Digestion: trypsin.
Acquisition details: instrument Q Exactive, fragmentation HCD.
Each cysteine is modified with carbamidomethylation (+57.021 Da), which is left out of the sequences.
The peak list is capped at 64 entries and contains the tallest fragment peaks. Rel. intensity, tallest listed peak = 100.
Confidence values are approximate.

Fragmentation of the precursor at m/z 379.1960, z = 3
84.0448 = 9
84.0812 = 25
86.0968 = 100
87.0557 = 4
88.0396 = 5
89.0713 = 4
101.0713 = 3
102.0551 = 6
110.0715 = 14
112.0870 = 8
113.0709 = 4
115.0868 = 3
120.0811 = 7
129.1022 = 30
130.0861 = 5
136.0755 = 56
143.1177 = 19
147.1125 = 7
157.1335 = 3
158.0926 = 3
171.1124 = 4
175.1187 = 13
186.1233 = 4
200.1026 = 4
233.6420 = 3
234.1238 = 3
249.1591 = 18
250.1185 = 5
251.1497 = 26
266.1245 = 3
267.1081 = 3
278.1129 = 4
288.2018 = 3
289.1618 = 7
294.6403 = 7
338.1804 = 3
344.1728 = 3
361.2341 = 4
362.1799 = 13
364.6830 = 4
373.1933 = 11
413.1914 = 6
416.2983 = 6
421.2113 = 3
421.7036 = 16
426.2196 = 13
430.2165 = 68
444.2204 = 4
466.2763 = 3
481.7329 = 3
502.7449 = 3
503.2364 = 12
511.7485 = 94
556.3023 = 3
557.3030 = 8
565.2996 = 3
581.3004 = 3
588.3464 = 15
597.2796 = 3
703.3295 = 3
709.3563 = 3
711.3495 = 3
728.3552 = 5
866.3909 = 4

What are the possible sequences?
{"LYNYRHGGR": 0.99}

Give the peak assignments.
86.0968 = immonium L/I; 511.7485 = y8(2+); 430.2165 = y7(2+); 136.0755 = immonium Y; 249.1591 = a2; 421.7036 = y7-17(2+); 110.0715 = immonium H; 175.1187 = y1; 426.2196 = y4; 503.2364 = y8-17(2+); 373.1933 = y6(2+); 112.0870 = immonium R-17; 289.1618 = y3; 728.3552 = y6-17; 250.1185 = int YN-28; 278.1129 = int YN; 87.0557 = immonium N; 364.6830 = y6-17(2+); 565.2996 = y5-17; 158.0926 = y1-17; 597.2796 = int YNYR